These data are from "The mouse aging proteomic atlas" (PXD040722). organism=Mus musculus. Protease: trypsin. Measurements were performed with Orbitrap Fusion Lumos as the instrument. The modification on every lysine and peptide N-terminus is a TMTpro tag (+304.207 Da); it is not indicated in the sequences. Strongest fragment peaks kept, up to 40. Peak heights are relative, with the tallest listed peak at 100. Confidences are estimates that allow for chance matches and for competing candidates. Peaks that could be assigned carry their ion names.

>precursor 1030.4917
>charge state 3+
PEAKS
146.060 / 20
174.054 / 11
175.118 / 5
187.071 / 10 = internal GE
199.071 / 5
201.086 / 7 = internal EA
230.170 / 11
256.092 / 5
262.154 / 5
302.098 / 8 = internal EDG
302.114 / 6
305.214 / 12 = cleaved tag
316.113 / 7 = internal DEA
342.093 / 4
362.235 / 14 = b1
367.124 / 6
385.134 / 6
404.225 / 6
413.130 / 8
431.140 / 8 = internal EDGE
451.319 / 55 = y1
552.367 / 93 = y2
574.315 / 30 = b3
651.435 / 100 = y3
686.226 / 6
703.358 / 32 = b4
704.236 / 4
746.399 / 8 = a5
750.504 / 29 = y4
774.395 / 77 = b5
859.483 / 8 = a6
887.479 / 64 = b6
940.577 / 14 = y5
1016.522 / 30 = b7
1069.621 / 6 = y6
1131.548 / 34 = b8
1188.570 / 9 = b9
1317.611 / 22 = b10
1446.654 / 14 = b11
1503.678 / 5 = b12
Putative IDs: {"GPDEAIEDGEEGSEDDAEW[+3.9949]VVTK": 0.90}
Mods: oxidation to kynurenine on W19
Molecular formula: C118[13C]14H203N27[15N]4O53
Calculated mass: 3088.4494 Da
Share of listed intensity explained: 87%
Species: Mus musculus
Precursor neutral mass: 3088.453 Da
Order not shown by the fragments: P2-D3, S13-A17